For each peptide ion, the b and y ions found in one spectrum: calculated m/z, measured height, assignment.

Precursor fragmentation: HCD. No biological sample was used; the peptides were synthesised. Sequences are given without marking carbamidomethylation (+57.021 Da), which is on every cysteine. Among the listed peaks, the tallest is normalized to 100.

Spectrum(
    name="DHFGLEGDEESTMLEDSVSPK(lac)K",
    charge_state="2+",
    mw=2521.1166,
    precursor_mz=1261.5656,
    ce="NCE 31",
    mz_values=np.array([147.113, 253.093, 400.162, 444.282, 457.183, 531.314, 570.267, 699.310, 717.414, 756.331, 832.441, 871.358, 961.484, 976.936, 996.412, 1129.443, 1135.523, 1188.513, 1204.052, 1205.608, 1216.475, 1306.656, 1393.688, 1522.730, 1561.647, 1651.773, 1690.690, 1766.800, 1805.717, 1823.822, 1952.864]),
    intensity_values=np.array([16, 83, 77, 100, 42, 94, 41, 46, 43, 36, 17, 12, 12, 9, 2, 14, 14, 15, 21, 20, 12, 19, 48, 10, 11, 5, 16, 2, 15, 23, 6]),
    assignment=["y1", "b2", "b3", "y3", "b4", "y4", "b5", "b6", "y6", "b7", "y7", "b8", "y8", "y17^2+", "b18^2+", "b10", "y20^2+", "b21^2+", "y21^2+", "y10", "b11", "y11", "y12", "y13", "b14", "y14", "b15", "y15", "b16", "y16", "y17"]
)

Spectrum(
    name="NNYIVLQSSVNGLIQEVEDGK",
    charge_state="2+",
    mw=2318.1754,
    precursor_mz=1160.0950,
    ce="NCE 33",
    mz_values=np.array([147.113, 204.134, 229.093, 319.161, 392.156, 448.204, 505.241, 547.272, 604.309, 676.315, 804.373, 917.457, 1030.542, 1087.563, 1201.606, 1300.674, 1387.706, 1474.738, 1602.797, 1715.881, 1814.949]),
    intensity_values=np.array([11, 15, 44, 6, 100, 9, 35, 7, 9, 11, 13, 19, 6, 11, 15, 6, 9, 12, 10, 7, 10]),
    assignment=["y1", "y2", "b2", "y3", "b3", "y4", "b4", "y5", "b5", "y6", "y7", "y8", "y9", "y10", "y11", "y12", "y13", "y14", "y15", "y16", "y17"]
)

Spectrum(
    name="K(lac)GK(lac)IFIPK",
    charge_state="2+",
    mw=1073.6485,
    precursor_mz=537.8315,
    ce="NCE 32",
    mz_values=np.array([147.113, 244.166, 258.145, 357.250, 359.710, 409.263, 416.252, 458.261, 504.318, 571.345, 617.402, 718.413, 817.518, 831.497, 874.540, 928.550]),
    intensity_values=np.array([15, 100, 9, 10, 2, 1, 1, 23, 3, 12, 5, 34, 4, 6, 10, 1]),
    assignment=["y1", "y2", "b2", "y3", "b5^2+", "y6^2+", "b6^2+", "b3", "y4", "b4", "y5", "b5", "y6", "b6", "y7", "b7"]
)

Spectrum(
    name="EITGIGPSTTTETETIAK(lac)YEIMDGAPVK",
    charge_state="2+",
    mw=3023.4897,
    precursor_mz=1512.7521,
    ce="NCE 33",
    mz_values=np.array([147.113, 243.134, 343.234, 401.203, 414.271, 471.293, 586.320, 717.360, 830.444, 959.487, 1122.550, 1393.703]),
    intensity_values=np.array([26, 22, 100, 54, 17, 70, 31, 25, 26, 23, 38, 52]),
    assignment=["y1", "b2", "y3", "b4", "y4", "y5", "y6", "y7", "y8", "y9", "y10", "y12"]
)

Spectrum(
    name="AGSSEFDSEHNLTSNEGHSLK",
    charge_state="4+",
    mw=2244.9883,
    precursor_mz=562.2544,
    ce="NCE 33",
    mz_values=np.array([129.066, 147.113, 216.098, 260.197, 271.158, 303.130, 335.680, 347.229, 392.701, 432.173, 436.217, 484.288, 486.741, 541.309, 556.592, 600.304, 605.615, 637.768, 668.834, 670.352, 776.871, 784.395, 834.385, 871.427, 907.919, 972.474, 1015.956, 1085.559, 1199.601, 1336.660]),
    intensity_values=np.array([61, 31, 28, 10, 10, 4, 5, 32, 9, 4, 12, 18, 10, 60, 14, 6, 19, 4, 29, 28, 43, 32, 57, 78, 100, 55, 14, 19, 24, 8]),
    assignment=["b2", "y1", "b3", "y2", "y5^2+", "b4", "y6^2+", "y3", "y7^2+", "b5", "y8^2+", "y4", "y9^2+", "y5", "y15^3+", "y11^2+", "y16^3+", "b12^2+", "y12^2+", "y6", "y14^2+", "y7", "y15^2+", "y8", "y16^2+", "y9", "y18^2+", "y10", "y11", "y12"]
)

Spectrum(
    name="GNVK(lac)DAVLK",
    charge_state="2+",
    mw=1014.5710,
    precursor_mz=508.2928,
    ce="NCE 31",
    mz_values=np.array([147.113, 172.072, 260.197, 271.140, 273.168, 359.265, 373.226, 422.761, 430.302, 545.329, 657.320, 745.445, 756.389, 844.514]),
    intensity_values=np.array([97, 100, 66, 23, 2, 17, 2, 31, 18, 70, 6, 62, 3, 32]),
    assignment=["y1", "b2", "y2", "b3", "y5^2+", "y3", "y6^2+", "y7^2+", "y4", "y5", "b6", "y6", "b7", "y7"]
)

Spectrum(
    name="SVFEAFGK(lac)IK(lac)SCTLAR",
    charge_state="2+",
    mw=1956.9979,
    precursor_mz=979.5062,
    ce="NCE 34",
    mz_values=np.array([175.119, 187.108, 246.156, 334.176, 359.240, 460.288, 463.219, 534.256, 639.348, 681.324, 935.990, 1277.688]),
    intensity_values=np.array([44, 32, 14, 21, 9, 7, 13, 7, 3, 3, 100, 36]),
    assignment=["y1", "b2", "y2", "b3", "y3", "y4", "b4", "b5", "y10^2+", "b6", "y15^2+", "y10"]
)

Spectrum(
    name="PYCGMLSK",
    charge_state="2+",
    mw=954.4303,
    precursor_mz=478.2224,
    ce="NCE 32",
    mz_values=np.array([147.113, 234.145, 261.123, 347.229, 421.154, 429.696, 535.291, 609.216, 695.321, 722.300, 809.332, 858.385]),
    intensity_values=np.array([72, 57, 45, 23, 11, 3, 16, 17, 100, 4, 1, 73]),
    assignment=["y1", "y2", "b2", "y3", "b3", "y7^2+", "y5", "b5", "y6", "b6", "b7", "y7"]
)

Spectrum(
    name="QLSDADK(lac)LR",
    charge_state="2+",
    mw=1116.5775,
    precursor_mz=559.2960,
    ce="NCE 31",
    mz_values=np.array([175.119, 242.150, 288.203, 329.182, 395.209, 472.240, 488.319, 515.246, 603.346, 674.383, 789.410, 830.389, 876.442, 989.526]),
    intensity_values=np.array([100, 7, 14, 5, 1, 3, 8, 2, 5, 7, 6, 5, 19, 1]),
    assignment=["y1", "b2", "y2", "b3", "y6^2+", "b8^2+", "y3", "b5", "y4", "y5", "y6", "b7", "y7", "y8"]
)